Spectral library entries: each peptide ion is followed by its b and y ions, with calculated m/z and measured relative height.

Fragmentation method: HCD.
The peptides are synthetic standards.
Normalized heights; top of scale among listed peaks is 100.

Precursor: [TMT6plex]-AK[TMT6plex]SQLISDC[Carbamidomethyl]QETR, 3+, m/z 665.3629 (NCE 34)
175.119,42 [y1]
276.167,45 [y2]
301.207,9 [b1]
329.736,12 [b2²⁺]
373.252,9 [b3²⁺]
437.282,51 [b4²⁺]
493.824,71 [b5²⁺]
550.366,46 [b6²⁺]
593.882,14 [b7²⁺]
651.395,100 [b8²⁺]
693.298,43 [y5]
731.410,14 [b9²⁺]
795.440,16 [b10²⁺]
808.325,9 [y6]
847.441,10 [y12²⁺]
859.961,27 [b11²⁺]
895.357,33 [y7]
910.485,12 [b12²⁺]
1008.441,14 [y8]
1121.526,10 [y9]

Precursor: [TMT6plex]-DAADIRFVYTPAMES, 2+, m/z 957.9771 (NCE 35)
235.092,5 [y2]
345.197,32 [b1]
366.133,5 [y3]
416.234,8 [b2]
487.271,13 [b3]
509.780,5 [b7²⁺]
534.223,21 [y5]
559.314,11 [b8²⁺]
602.298,100 [b4]
635.271,5 [y6]
640.845,5 [b9²⁺]
691.369,21 [b10²⁺]
715.382,5 [b5]
739.896,11 [b11²⁺]
775.414,45 [b12²⁺]
840.935,21 [b13²⁺]
871.484,8 [b6]
905.456,18 [b14²⁺]
1280.684,3 [b9]
1313.656,34 [y11]
1381.731,5 [b10]

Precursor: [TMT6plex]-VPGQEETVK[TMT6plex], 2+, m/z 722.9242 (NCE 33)
329.239,76 [b1]
376.276,18 [y1]
426.291,1 [b2]
475.344,6 [y2]
483.313,2 [b3]
558.809,31 [y8²⁺]
576.392,11 [y3]
611.371,2 [b4]
705.434,10 [y4]
740.414,3 [b5]
834.477,7 [y5]
869.457,3 [b6]
970.504,3 [b7]
1019.557,6 [y7]
1069.573,4 [b8]
1116.610,100 [y8]

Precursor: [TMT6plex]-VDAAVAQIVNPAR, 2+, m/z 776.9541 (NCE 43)
175.119,64 [y1]
246.156,3 [y2]
329.239,28 [b1]
343.209,48 [y3]
444.266,100 [b2]
457.252,15 [y4]
515.303,42 [b3]
556.320,6 [y5]
586.340,85 [b4]
669.404,9 [y6]
685.408,75 [b5]
756.445,49 [b6]
797.463,8 [y7]
868.500,19 [y8]
884.504,57 [b7]
967.568,13 [y9]
997.588,15 [b8]
1038.605,14 [y10]
1096.656,5 [b9]
1109.643,47 [y11]
1210.699,4 [b10]
1224.670,27 [y12]

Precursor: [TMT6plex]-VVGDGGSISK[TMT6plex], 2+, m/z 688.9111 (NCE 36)
329.239,56 [b1]
376.276,22 [y1]
428.307,34 [b2]
463.308,21 [y2]
485.328,13 [b3]
600.355,86 [b4]
720.445,4 [y5]
777.467,100 [y6]
801.430,3 [b7]
892.494,21 [y7]
914.514,4 [b8]
949.515,32 [y8]
1001.547,3 [b9]
1048.584,51 [y9]

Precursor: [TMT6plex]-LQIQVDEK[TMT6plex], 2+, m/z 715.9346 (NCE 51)
343.254,100 [b1]
376.276,20 [y1]
471.313,93 [b2]
505.318,18 [y2]
584.397,13 [b3]
620.345,7 [y3]
712.456,7 [b4]
719.414,3 [y4]
847.472,1 [y5]
926.551,2 [b6]

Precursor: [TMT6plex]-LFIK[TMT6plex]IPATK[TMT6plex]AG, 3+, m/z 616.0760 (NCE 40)
343.254,47 [b1]
387.240,3 [y6²⁺]
480.836,98 [b4²⁺]
490.323,36 [b2]
504.334,14 [y3]
537.378,41 [b5²⁺]
585.904,1 [b6²⁺]
603.407,22 [b3]
605.382,19 [y4]
621.423,10 [b7²⁺]
622.411,10 [y8²⁺]
671.947,4 [b8²⁺]
676.419,11 [y5]
678.953,7 [y9²⁺]
752.487,15 [y10²⁺]
773.472,100 [y6]
886.556,12 [y7]
960.665,8 [b4]
1073.749,5 [b5]
1243.814,1 [y8]

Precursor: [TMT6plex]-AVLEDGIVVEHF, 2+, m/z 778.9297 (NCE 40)
301.207,37 [b1]
303.145,58 [y2]
400.276,44 [b2]
432.188,6 [y3]
513.360,28 [b3]
531.256,3 [y4]
642.402,23 [b4]
757.429,40 [b5]
814.451,100 [b6]
927.535,51 [b7]
1026.603,22 [b8]
1125.672,3 [b9]
1254.714,2 [b10]

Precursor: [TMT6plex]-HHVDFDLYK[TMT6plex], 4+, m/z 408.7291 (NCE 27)
252.648,5 [b2²⁺]
270.173,5 [y2²⁺]
302.182,7 [b3²⁺]
359.695,18 [b4²⁺]
367.229,4 [b1]
376.276,54 [y1]
433.230,7 [b5²⁺]
490.743,100 [b6²⁺]
504.288,7 [b2]
539.339,18 [y2]
547.285,6 [b7²⁺]
603.356,2 [b3]
980.479,2 [b6]

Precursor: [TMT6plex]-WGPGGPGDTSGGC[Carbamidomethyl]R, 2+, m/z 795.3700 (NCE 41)
175.119,34 [y1]
335.150,5 [y2]
392.171,5 [y3]
416.250,40 [b1]
449.193,12 [y4]
453.690,2 [y9²⁺]
473.271,28 [b2]
482.201,2 [y10²⁺]
536.225,16 [y5]
559.238,2 [y12²⁺]
570.324,2 [b3]
627.345,14 [b4]
637.272,100 [y6]
684.367,26 [b5]
752.299,5 [y7]
809.321,4 [y8]
838.441,5 [b7]
906.373,12 [y9]
953.468,17 [b8]
963.395,9 [y10]
1020.416,10 [y11]
1054.516,1 [b9]
1117.469,15 [y12]
1174.491,25 [y13]

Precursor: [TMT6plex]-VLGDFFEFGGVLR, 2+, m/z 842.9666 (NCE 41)
175.119,88 [y1]
288.203,12 [y2]
329.239,100 [b1]
387.271,4 [y3]
442.323,27 [b2]
444.293,8 [y4]
499.344,10 [b3]
501.314,13 [y5]
614.371,73 [b4]
648.383,45 [y6]
761.440,40 [b5]
777.425,6 [y7]
908.508,19 [b6]
924.494,9 [y8]
1037.551,26 [b7]
1071.562,46 [y9]
1184.619,3 [b8]
1186.589,4 [y10]
1241.640,4 [b9]
1243.611,14 [y11]
1298.662,7 [b10]
1356.695,20 [y12]
1397.730,1 [b11]
1510.814,3 [b12]